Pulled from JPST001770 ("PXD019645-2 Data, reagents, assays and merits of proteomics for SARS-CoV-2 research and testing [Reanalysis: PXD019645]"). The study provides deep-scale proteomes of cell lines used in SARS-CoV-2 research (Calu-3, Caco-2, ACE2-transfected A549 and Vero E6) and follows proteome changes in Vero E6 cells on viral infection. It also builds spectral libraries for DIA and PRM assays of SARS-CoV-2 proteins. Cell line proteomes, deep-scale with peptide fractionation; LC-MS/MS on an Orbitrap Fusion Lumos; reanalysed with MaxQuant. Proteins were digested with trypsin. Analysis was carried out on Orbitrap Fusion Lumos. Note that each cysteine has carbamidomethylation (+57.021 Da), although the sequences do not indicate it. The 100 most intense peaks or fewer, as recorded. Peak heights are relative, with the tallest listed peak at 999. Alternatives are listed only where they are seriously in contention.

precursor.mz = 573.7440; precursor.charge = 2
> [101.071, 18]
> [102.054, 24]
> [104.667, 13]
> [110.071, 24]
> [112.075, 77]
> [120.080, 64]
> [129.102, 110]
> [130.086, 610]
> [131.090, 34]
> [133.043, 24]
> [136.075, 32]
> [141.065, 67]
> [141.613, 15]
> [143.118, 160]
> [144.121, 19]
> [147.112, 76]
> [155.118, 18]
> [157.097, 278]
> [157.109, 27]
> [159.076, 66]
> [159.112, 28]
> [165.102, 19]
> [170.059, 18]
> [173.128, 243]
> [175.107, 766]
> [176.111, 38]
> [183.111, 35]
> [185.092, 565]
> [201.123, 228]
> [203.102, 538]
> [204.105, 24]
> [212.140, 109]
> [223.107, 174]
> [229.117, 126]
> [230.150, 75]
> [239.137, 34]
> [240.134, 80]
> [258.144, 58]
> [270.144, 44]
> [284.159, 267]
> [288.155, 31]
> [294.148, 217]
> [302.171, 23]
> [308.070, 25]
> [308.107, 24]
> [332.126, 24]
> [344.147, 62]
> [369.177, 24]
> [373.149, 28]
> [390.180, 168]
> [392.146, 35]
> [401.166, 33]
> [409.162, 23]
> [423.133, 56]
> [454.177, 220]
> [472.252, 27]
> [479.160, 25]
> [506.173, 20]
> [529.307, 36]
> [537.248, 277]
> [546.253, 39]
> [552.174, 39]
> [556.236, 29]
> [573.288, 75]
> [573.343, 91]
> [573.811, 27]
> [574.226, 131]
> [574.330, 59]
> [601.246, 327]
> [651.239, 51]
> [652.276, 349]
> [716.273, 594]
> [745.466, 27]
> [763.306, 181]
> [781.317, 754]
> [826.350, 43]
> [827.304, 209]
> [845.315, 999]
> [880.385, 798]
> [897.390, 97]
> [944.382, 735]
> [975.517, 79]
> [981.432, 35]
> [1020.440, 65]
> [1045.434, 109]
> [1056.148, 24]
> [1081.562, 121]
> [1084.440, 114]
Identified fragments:
102.054 imm. E
120.080 imm. F
129.102 y1-H2O
130.086 y1-NH3
131.090 y1-NH3 M+1
133.043 imm. C(cam)
147.112 y1
173.128 int TV-CO
175.107 a2
176.111 a2 M+1
183.111 int TV-H2O
185.092 b2-H2O
201.123 int TV
203.102 b2
204.105 b2 M+1
229.117 int VE
230.150 y2-CH4SO
284.159 b3-H2O
294.148 y2
302.171 b3
308.070 int CM[Oxidation]
308.107 int FC
344.147 int VED
390.180 y3-CH4SO
392.146 int EDF
423.133 int DFC
454.177 y3
537.248 y4-CH4SO
552.174 int EDFC
601.246 y4
652.276 y5-CH4SO
716.273 y5
781.317 y6-CH4SO
827.304 y6-H2O
845.315 y6
880.385 y7-CH4SO
944.382 y7
981.432 y8-CH4SO
1045.434 y8
Candidate peptides:
  TTVEDFCM[Oxidation]K (firm, 99%)
Modified residues: oxidation on M8
Molecular formula: C47H75N11O18S2
Share of listed intensity explained: 77%
Bond coverage: 8 of 8
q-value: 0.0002
Precursor neutral mass: 1145.473 Da